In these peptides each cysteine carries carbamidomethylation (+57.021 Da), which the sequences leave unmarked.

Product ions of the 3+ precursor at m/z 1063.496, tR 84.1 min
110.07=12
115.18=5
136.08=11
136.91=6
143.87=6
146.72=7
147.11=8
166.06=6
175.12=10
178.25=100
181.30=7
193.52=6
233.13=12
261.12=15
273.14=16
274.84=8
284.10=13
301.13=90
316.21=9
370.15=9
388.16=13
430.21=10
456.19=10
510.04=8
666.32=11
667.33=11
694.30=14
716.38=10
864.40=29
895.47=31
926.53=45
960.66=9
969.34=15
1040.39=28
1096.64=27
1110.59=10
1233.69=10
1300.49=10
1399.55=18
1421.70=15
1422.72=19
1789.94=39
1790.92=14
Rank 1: YHSMN[Deamidated]GYDAPYVPGWDTHGLPIEQQAIK
Chance of being right: 85%
Other contenders: none close
Formula: C145H206N36O44S
Theoretical neutral mass: 3187.4709 Da
Bonds covered: 11 of 27
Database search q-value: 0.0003
Observed mass: 3187.466 Da
Peak labels: 110.07 [immonium H] | 136.08 [immonium Y] | 147.11 [y1] | 233.13 [PY-CO internal] | 261.12 [PY internal] | 273.14 [a2] | 301.13 [b2] | 370.15 [b3-H2O] | 388.16 [b3] | 456.19 [PGWD internal] | 694.30 [PGWDTH internal] | 716.38 [y6] | 895.47 [y16 2+] | 926.53 [y8] | 969.34 [b8] | 1040.39 [b9] | 1096.64 [y10] | 1110.59 [y20 2+] | 1233.69 [y11] | 1300.49 [b11] | 1399.55 [b12] | 1789.94 [y16]

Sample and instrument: The sample was sourced from Moorella thermoacetica ATCC 39073. Recorded for this sample: strain: ATCC 39073. Digested with trypsin. Tandem mass spectra were obtained on Orbitrap Fusion Lumos by means of HCD fragmentation.